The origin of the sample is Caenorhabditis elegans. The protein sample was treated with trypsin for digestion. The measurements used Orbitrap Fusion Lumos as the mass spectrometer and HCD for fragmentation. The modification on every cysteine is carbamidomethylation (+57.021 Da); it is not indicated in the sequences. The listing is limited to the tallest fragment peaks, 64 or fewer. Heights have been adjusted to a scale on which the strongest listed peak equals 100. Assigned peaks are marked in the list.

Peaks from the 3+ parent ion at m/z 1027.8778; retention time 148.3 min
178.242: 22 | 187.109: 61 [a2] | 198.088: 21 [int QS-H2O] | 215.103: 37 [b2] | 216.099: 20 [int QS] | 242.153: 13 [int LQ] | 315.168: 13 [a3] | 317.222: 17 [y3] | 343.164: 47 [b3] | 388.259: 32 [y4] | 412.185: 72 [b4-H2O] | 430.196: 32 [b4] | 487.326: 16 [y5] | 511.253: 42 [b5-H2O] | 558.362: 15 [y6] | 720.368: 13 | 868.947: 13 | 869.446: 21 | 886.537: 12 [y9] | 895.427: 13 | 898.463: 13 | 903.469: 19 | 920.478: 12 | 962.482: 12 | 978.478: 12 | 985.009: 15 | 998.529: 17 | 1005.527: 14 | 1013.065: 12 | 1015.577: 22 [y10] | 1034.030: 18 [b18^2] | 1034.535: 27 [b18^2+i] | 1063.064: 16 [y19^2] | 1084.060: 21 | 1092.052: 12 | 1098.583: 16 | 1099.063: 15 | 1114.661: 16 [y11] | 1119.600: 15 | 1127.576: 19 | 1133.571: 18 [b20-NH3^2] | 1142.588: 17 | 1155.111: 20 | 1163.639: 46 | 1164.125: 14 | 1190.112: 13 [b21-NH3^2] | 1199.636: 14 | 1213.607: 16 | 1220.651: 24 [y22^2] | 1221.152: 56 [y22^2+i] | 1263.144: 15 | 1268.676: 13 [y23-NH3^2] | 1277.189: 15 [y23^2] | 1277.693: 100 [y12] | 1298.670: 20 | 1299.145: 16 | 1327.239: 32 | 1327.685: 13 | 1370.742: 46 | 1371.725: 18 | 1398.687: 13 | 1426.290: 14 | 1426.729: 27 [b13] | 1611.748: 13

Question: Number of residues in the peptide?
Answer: The peptide has 28 residues.

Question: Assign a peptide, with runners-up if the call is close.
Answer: DVQSVLDTVTRPDHLQYVESLQAVAAVK (99%)

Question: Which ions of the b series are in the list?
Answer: b2, b3, b4, b13 and b18.

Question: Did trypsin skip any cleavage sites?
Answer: No site was missed.

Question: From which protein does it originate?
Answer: Eukaryotic translation initiation factor 3 subunit A (egl-45, P34339), residues 416 to 443.